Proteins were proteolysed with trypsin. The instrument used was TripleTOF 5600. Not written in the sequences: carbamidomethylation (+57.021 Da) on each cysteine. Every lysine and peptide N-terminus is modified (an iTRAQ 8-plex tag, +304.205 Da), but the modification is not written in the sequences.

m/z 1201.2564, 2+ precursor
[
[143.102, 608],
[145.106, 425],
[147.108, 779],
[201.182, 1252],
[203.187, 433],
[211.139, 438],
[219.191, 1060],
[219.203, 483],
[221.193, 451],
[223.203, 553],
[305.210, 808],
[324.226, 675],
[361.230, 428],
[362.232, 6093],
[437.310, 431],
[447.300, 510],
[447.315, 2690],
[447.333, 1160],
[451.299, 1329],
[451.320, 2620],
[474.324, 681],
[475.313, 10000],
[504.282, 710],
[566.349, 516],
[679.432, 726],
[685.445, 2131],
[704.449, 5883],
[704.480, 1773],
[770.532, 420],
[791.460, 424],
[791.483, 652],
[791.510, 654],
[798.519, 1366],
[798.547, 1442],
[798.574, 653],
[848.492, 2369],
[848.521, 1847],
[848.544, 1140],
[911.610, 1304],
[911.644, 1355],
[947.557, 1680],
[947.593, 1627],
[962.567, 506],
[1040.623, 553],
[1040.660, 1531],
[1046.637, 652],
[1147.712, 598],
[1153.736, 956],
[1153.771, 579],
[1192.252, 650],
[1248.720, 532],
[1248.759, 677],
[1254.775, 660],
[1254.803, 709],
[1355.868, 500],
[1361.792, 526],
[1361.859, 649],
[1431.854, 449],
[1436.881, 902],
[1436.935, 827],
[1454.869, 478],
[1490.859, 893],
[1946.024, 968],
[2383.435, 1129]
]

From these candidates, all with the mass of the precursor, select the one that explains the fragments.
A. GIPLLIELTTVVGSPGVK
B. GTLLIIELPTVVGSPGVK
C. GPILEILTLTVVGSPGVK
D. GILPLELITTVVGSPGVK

A: GIPLLIELTTVVGSPGVK. In terms of matched b and y ions, the counts are 18 for A, 11 for B, 12 for C and 16 for D.

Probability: 0.99
Matched peaks: 451.32: y1 | 704.45: y4 | 791.48: y5 | 848.52: y6 | 947.59: y7 | 1046.64: y8 | 1147.71: y9 | 1248.76: y10 | 1490.86: y12 | 362.23: b1 | 475.31: b2 | 685.45: b4 | 798.55: b5 | 911.61: b6 | 1040.66: b7 | 1153.74: b8 | 1254.80: b9 | 1355.87: b10 | 1436.88: b11-H2O | 447.32: a2 | 1192.25: precursor-H2O(2+) | 324.23: internal IPL | 437.31: internal IPLL | 566.35: internal PLLIE | 679.43: internal PLLIEL | 305.21: whole tag